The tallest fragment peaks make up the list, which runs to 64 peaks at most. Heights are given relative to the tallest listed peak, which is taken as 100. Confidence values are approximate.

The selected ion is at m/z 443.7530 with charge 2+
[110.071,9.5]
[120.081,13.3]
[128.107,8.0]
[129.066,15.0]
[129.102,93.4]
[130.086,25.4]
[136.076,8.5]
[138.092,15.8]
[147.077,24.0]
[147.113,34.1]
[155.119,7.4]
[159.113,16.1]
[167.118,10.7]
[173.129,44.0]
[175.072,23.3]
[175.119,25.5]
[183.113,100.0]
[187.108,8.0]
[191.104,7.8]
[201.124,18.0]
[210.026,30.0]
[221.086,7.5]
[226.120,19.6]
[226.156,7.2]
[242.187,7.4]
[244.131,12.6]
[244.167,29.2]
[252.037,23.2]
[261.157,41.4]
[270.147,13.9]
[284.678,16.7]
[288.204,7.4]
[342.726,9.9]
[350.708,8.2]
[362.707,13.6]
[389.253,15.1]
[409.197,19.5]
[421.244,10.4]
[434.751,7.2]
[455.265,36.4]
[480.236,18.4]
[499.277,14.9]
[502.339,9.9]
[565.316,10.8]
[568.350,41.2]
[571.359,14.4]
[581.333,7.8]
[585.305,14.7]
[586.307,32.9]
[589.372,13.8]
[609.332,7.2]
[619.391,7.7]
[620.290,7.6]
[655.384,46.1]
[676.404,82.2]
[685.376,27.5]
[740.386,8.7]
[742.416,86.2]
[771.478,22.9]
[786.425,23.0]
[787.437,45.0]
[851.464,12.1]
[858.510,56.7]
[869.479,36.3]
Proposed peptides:
* [Glu->pyro-Glu]-EVSSLKNK: medium, 70%
* something else: very low, 30%
Measured neutral mass: 885.491 Da
Peak labels: 129.102: y1-18, 130.086: y1-17, 147.113: y1, 183.113: a2, 244.131: y2-17, 261.157: y2, 270.147: a3, 389.253: y3, 434.751: p-18(2+), 502.339: y4, 571.359: y5-18, 589.372: y5, 609.332: b6-17, 676.404: y6

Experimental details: Species listed for the study: Homo sapiens and Mus musculus. The sample: material: testis lysate; treatment: anti-WSB2 pull-down. The digestion used trypsin. Acquisition was done on Orbitrap Fusion Lumos. Peaks come from MaxQuant's processed lists, in which most multiply charged fragments are given as 1+.